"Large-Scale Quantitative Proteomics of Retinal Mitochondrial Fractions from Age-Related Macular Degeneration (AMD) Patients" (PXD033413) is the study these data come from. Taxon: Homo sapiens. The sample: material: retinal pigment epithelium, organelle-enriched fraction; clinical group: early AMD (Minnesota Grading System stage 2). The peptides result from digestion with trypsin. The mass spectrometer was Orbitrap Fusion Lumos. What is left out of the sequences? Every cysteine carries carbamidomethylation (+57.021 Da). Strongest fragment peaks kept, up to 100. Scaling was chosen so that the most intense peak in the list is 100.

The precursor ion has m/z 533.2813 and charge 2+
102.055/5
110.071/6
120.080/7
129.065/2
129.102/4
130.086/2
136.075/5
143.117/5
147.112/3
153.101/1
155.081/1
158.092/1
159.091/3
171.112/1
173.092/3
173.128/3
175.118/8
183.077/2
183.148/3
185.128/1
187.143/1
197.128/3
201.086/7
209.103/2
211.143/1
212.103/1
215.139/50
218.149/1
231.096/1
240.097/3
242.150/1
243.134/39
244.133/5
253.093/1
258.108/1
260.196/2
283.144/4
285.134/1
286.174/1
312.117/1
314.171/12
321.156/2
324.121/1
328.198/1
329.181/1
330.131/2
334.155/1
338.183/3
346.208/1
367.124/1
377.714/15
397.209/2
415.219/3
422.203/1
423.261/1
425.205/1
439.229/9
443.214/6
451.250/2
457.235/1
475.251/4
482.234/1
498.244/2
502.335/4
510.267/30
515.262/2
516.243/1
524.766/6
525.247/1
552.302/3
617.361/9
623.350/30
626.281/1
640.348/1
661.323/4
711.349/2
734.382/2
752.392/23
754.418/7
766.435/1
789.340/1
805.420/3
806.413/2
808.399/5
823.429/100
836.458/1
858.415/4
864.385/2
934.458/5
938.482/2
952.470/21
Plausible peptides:
- LEAEIATYR: 99%
Chemical formula: C47H76N12O16 | Mass error: -2.0 ppm | From protein: Keratin, type I cytoskeletal 18 (KRT18, P05783) | Organism: Homo sapiens | Measured neutral mass: 1064.548 Da
Ions assigned:
ion	m/z
immonium E	102.055
immonium Y	136.075
int(AT-H2O)	155.081
y1-NH3	158.092
int(AT)	173.092
y1	175.118
int(EA-H2O)	183.077
int(IA)	185.128
int(EA)	201.086
a2	215.139
b2	243.134
a3	286.174
int(EAE-H2O)	312.117
b3	314.171
y2-NH3	321.156
int(EAE)	330.131
y2	338.183
a4	415.219
y3-NH3	422.203
b4-H2O	425.205
y3	439.229
b4	443.214
y4	510.267
precursor-NH3^2	524.766
y5	623.350
y6-H2O	734.382
y6	752.392
y7-H2O	805.420
y7	823.429
y8-H2O	934.458
y8	952.470